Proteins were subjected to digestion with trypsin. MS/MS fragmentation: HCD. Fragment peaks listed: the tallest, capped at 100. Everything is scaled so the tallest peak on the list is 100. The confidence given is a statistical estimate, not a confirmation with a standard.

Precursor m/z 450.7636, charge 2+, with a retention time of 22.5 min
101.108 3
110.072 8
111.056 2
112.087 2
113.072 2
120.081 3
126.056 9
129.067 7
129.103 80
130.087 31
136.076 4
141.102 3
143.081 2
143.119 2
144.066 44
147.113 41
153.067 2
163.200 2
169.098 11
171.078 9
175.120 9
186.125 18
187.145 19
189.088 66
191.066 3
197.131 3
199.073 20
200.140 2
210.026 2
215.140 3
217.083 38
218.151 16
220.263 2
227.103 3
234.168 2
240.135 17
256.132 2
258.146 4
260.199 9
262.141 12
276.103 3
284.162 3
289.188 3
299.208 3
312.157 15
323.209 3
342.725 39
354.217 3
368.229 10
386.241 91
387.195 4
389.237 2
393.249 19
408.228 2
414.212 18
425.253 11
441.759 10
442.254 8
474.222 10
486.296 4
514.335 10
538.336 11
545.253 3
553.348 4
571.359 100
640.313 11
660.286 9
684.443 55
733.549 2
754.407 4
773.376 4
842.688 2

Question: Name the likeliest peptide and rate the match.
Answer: DTLGKPAAK
Assignment confidence: 0.99
Also possible: none close

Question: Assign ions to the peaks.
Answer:
| m/z | ion |
|---|---|
| 101.11 | K immonium |
| 129.10 | y1-H2O |
| 130.09 | y1-NH3 |
| 141.10 | int(PA-CO) |
| 143.08 | int(AA) |
| 147.11 | y1 |
| 169.10 | int(PA) |
| 186.13 | int(GK) |
| 187.15 | int(TL-CO) |
| 189.09 | a2 |
| 197.13 | int(TL-H2O) |
| 199.07 | b2-H2O |
| 200.14 | y2-H2O |
| 215.14 | int(TL) |
| 217.08 | b2 |
| 218.15 | y2 |
| 240.14 | int(PAA) |
| 258.15 | b5 2+ |
| 289.19 | y3 |
| 299.21 | int(LGK) |
| 312.16 | b3-H2O |
| 342.73 | y7 2+ |
| 354.22 | int(GKPA) |
| 368.23 | y4-H2O |
| 386.24 | y4 |
| 393.25 | y8 2+ |
| 441.76 | prec-H2O 2+ |
| 442.25 | prec-NH3 2+ |
| 514.34 | y5 |
| 571.36 | y6 |
| 684.44 | y7 |
| 754.41 | b8 |

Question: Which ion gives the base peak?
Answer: m/z 571.359 = y6; the last 6 residues (GKPAAK), charge 1+.

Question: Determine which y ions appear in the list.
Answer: y1, y2, y3, y4, y5, y6, y7 and y8.